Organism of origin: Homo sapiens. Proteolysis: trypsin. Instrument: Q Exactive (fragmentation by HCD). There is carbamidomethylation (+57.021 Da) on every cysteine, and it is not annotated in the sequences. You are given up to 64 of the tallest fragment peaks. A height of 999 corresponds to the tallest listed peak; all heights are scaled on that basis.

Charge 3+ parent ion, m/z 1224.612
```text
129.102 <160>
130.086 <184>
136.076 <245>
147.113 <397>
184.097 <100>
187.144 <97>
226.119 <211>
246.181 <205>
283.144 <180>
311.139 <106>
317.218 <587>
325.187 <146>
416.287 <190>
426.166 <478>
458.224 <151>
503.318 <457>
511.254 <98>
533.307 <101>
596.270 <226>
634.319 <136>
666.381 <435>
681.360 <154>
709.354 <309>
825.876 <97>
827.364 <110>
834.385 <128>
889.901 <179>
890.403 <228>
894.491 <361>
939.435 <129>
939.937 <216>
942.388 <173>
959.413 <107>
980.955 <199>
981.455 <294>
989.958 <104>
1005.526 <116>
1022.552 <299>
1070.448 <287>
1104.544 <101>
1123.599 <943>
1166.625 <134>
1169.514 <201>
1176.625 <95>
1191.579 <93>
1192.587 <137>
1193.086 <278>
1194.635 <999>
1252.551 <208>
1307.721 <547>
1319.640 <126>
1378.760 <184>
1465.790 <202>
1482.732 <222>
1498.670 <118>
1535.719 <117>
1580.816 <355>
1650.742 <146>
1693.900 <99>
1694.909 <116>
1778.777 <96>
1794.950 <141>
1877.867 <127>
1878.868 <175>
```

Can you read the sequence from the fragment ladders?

Precursor: m/z 1224.612; charge: 3+; neutral mass: 3670.814 Da.

The y series is read from the C-terminus and starts from water plus a proton (19.018):
y1 147.113: +128.095 = K
y2 246.181: +99.068 = V
y3 317.218: +71.037 = A
y4 416.287: +99.069 = V
y5 503.318: +87.031 = S
y6 666.381: +163.063 = Y
y 894.491: +228.110 = possibly D + L/I, or E + V, or M + P (order not shown)
y 1022.552: +128.061 = Q
y 1123.599: +101.047 = T
y 1194.635: +71.036 = A
y 1307.721: +113.086 = L/I
y 1378.760: +71.039 = A
y 1465.790: +87.030 = S
y 1580.816: +115.026 = D
y 1693.900: +113.084 = L/I
y 1794.950: +101.050 = T
Subtracting the last y ion from MH+: 1876.87 = residues not identified by this step

With a proton (1.007) as the starting point, the b ladder from the N-terminus reads:
b2 311.139: +310.132 = possibly F + Y (order not shown)
b3 426.166: +115.027 = D
b5 596.270: +170.104 = possibly A + V, or G + L/I (order not shown)
b6 709.354: +113.084 = L/I
b 1191.579: +482.225 = residues not identified by this step
b 1319.640: +128.061 = Q
b 1535.719: +216.079 = possibly D + T, or E + S (order not shown)
b 1650.742: +115.023 = D
b 1877.867: +227.125 = possibly A + R, or L/I + N, or Q + V (order not shown)

These singly charged ions give only part of the sequence: [gap 310.132]D[gap 170.104]L[gap 482.225]Q[gap 216.079]D[gap 227.125]TLDSALATQ[gap 228.110]YSVAVK. Any L could be I.

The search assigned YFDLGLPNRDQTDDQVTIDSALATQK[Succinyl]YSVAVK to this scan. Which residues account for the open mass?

310.132: YF, 310.132 by calculation
170.104: LG, 170.106 by calculation
482.225: PNRD, 482.224 by calculation
216.079: TD, 216.075 by calculation
227.125: QV, 227.127 by calculation
228.110: K[Succinyl], 228.111 by calculation
The peptide's calculated mass is 3670.800 Da.

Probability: 90%
Assigned peaks: y1-18 (129.102); y1-17 (130.086); immonium Y (136.076); y1 (147.113); y2 (246.181); a2 (283.144); b2 (311.139); y3 (317.218); int LPN (325.187); y4 (416.287); b3 (426.166); int TQK[Succinyl] (458.224); y5 (503.318); b5 (596.270); y6 (666.381); a6 (681.360); b6 (709.354); b14^2 (825.876); b15^2 (889.901); b15^2 M+1 (890.403); y7 (894.491); b16^2 (939.435); b16^2 M+1 (939.937); b17-18^2 (980.955); b17-17^2 (981.455); b17^2 (989.958); y8-17 (1005.526); y8 (1022.552); y9 (1123.599); y10-18 (1176.625); b10 (1191.579); b10 M+1 (1192.587); y10 (1194.635); y11 (1307.721); b11 (1319.640); y12 (1378.760); y13 (1465.790); b13 (1535.719); y14 (1580.816); b14 (1650.742); y15 (1693.900); y15 M+1 (1694.909); y16 (1794.950); b16 (1877.867); b16 M+1 (1878.868)